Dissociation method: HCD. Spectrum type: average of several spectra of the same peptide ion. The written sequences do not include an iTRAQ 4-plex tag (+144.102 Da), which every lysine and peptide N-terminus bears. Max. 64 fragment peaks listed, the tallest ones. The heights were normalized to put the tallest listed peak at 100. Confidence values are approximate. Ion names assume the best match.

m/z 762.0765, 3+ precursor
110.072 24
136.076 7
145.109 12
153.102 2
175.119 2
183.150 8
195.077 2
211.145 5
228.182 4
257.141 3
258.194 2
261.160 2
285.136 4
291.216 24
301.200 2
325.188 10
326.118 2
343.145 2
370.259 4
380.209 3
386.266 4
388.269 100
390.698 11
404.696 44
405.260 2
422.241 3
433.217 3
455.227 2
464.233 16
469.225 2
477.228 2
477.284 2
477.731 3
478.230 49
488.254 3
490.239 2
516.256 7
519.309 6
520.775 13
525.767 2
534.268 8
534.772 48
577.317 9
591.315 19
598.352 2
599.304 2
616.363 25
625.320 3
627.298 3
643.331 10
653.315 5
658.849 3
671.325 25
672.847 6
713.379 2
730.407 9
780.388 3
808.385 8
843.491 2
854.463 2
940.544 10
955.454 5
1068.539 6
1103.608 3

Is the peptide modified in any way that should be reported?
No modifications to list.

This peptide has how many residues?
The peptide is 17 residues long.

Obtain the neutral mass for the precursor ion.
By the relation M = (m/z − 1.00728) × 3, M is 2283.208 Da.

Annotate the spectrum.
y1 +K 291.216
y2 +P 388.269
y3 +M 519.309
y4 +P 616.363
y5 +N 730.407
y6 +I 843.491
y7 +P 940.544
y8 +Y 1103.608
b3 +SSN 433.217
b4 +T 534.268
b5 +H 671.325
b6 +H 808.385
b6^2 404.696
b7 +F 955.454
b7^2 478.230
b8 +L 1068.539
b8^2 534.772
b9^2 +I 591.315
b10^2 +Y 672.847
y2-H2O 370.259
y4-H2O 598.352
y5-NH3 713.379
b4-H2O 516.256
b5-H2O 653.315
b7-H2O^2 469.225
b8-H2O^2 525.767
a5 643.331
a6 780.388
int. PI-CO 183.150
int. PI 211.145
int. HF-CO 257.141
int. FL 261.160
int. HF 285.136
int. PIN 325.188
int. NPM 343.145
int. PINP 422.241
int. YPIN 488.254
imm H 110.072
imm Y 136.076
intact tag 145.109

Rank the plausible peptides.
SSNTHHFLIYPINPMPK
Confidence in the match: firm, 99%
Not ruled out: n/a

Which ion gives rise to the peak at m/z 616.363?
The peak at m/z 616.363 is assigned to y4, which represents the last 4 residues (PMPK), charge 1+.

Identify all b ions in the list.
b3, b4, b5, b6, b7, b8, b9 and b10.

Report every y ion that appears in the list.
y1, y2, y3, y4, y5, y6, y7 and y8.